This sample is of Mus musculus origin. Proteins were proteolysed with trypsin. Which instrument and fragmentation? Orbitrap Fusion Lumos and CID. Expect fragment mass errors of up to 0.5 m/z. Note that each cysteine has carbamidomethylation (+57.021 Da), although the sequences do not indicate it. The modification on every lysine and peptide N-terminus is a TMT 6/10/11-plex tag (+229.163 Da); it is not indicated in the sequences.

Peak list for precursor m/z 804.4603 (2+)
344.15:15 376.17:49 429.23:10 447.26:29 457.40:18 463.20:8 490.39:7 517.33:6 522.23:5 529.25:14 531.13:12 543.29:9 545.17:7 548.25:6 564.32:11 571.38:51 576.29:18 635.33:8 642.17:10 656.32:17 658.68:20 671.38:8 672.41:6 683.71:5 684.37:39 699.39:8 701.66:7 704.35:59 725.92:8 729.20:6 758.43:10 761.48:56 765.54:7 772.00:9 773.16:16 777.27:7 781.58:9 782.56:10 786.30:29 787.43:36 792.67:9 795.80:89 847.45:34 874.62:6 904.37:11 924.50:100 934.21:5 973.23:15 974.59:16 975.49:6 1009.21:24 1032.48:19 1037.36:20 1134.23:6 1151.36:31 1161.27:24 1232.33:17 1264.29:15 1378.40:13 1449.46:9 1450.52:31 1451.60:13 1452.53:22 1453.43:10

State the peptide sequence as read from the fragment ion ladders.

The neutral mass calculated from the precursor m/z 804.4603 and charge 2+ is 1606.906 Da.

We read the y series from the C-terminus, starting from water plus a proton (19.018):
y1 376.17: +357.15 = K(+229.16)
y2 447.26: +71.09 = A
y3 576.29: +129.03 = E
y4 704.35: +128.06 = Q
y5 761.48: +57.13 = G
y6 924.50: +163.02 = Y
y7 1037.36: +112.86 = L/I
y8 1151.36: +114.00 = N
Gap between the last y ion and the whole peptide (MH+): 456.55 = a gap that fits A + R, or L/I + N, or Q + V, after taking off the terminal +229.16 (order open)

The b series is read from the N-terminus and starts from a proton (1.007):
b1 344.15: +343.14 = N with the terminal +229.16
b2 457.40: +113.25 = L/I
b3 571.38: +113.98 = N
b4 684.37: +112.99 = L/I
b5 847.45: +163.08 = Y
b6 904.37: +56.92 = G
b7 1032.48: +128.11 = Q
Last b -> MH+ - H2O (whole peptide): 557.42 = residues not identified by this step

For the matched peptide, NLNIYGQEAK, the calculated mass is 1606.908 Da. Caveat: nothing in these steps tells L from I.

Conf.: near certain, 99%
Assigned peaks:
y_6+	924.50
prec-H2O++	795.80
y_4+	704.35
y_5+	761.48
b_3+	571.38
y_1+	376.17
b_4+	684.37
b_5+	847.45
y_8+	1151.36
y_2+	447.26
y_7+	1037.36
b_7+	1032.48
y_3+	576.29
b_2+	457.40
a_4+	656.32
b_1+	344.15
b_6+	904.37
a_2+ or y_2-H2O+	429.23
a_3+	543.29